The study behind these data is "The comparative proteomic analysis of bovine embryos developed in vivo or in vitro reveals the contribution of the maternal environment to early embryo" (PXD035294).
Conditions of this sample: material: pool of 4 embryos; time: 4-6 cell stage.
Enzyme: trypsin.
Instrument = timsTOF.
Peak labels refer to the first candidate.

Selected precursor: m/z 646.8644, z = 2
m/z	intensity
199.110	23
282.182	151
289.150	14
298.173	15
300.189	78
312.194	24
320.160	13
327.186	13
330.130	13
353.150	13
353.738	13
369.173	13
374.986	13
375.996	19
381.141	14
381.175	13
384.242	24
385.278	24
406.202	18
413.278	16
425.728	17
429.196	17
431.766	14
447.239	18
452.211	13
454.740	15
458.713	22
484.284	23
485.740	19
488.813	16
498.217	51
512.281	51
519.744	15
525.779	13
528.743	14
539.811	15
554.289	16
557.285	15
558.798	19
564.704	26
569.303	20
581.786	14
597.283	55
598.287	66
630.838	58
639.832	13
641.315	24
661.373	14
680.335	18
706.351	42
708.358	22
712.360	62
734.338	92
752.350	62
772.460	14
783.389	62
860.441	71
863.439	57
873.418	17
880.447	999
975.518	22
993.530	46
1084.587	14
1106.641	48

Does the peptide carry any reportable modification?
No, there is none to report.

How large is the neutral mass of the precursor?
1291.714 Da. Working: subtract the proton mass 1.00728 from the m/z, then multiply by 2.

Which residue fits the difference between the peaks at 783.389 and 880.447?
The spacing comes out at 97.058. That corresponds to proline (P), residue mass 97.053.

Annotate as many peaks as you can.
512.281 (y4+) | 641.315 (y5+) | 712.360 (y6+) | 783.389 (y7+) | 880.447 (y8+) | 993.530 (y9+) | 300.189 (b3+) | 413.278 (b4+) | 975.518 (y9-H2O+) | 282.182 (b3-H2O+) | 385.278 (a4+) | 330.130 (internal AEE) | 369.173 (internal PAAE) | 429.196 (internal AEEV) | 498.217 (internal PAAEE) | 597.283 (internal PAAEEV)

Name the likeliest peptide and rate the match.
VSLLPAAEEVHK (99%)

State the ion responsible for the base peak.
m/z 880.447 is y8+: the last 8 residues (PAAEEVHK), charge 1+.

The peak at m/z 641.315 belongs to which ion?
For m/z 641.315, the assignment is y5+: the last 5 residues (EEVHK), charge 1+.

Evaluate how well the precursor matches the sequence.
The mass error is +0.5 ppm, as the calculated m/z is 646.8641.